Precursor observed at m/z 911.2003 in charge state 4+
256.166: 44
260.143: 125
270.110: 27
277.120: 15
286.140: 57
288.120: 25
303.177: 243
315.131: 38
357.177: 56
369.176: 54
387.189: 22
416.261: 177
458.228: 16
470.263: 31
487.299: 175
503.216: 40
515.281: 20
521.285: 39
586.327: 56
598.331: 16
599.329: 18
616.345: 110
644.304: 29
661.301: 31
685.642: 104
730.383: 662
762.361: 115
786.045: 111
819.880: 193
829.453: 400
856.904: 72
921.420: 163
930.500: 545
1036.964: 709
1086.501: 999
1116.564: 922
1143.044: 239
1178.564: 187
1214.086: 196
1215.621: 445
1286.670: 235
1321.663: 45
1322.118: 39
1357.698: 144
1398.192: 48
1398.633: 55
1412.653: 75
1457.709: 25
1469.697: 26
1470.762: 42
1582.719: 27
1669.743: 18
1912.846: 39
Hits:
1. MKPEFESAAEVLHGDAESSGVLAAVDATVNEALAGR: 0.99
Modified residues: none | Formula: C155H249N43O56S | Calculated mass: 3640.7679 Da | Precursor error: +1.1 ppm | Explained intensity: 89% | Backbone bonds with an ion: 18 of 35 | Protein match: Protein disulfide-isomerase A5 (Pdia5, Q921X9) | Position in protein: 309-344 | Protein's organism: Mus musculus | Residues the ladder does not order: M1-K2, P3-E6, S7-H13, G14-A16, S18-G20, D26-A27, A34-R36
Ion assignments: {"1086.501": "b21++", "1116.564": "y11", "1036.964": "b20++", "730.383": "y7", "930.500": "y9", "1215.621": "y12", "829.453": "y8", "303.177": "y3", "1143.044": "b22++", "1286.670": "y13", "1214.086": "b24++", "1178.564": "b23++", "416.261": "y4", "487.299": "y5", "921.420": "b17++", "1357.698": "y14", "260.143": "b2", "762.361": "b6", "786.045": "b23+++", "616.345": "y6", "856.904": "b16++", "286.140": "int AVD", "357.177": "y7-NH3++", "1398.633": "b28-NH3++", "256.166": "int LAA", "503.216": "int PEFE", "315.131": "int NEA", "470.263": "y5-NH3", "270.110": "int ESA-H2O", "1469.697": "b13", "288.120": "int ESA", "387.189": "int VDAT", "598.331": "y6-H2O", "277.120": "int EF"}

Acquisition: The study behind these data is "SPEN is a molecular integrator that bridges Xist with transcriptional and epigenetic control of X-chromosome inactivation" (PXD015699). The sample is from Mus musculus. The sample: material: nuclear extract; extract: GFP-trap immunoprecipitate. Digestion of the proteins employed trypsin. Recorded with HCD fragmentation (instrument: Q Exactive HF-X).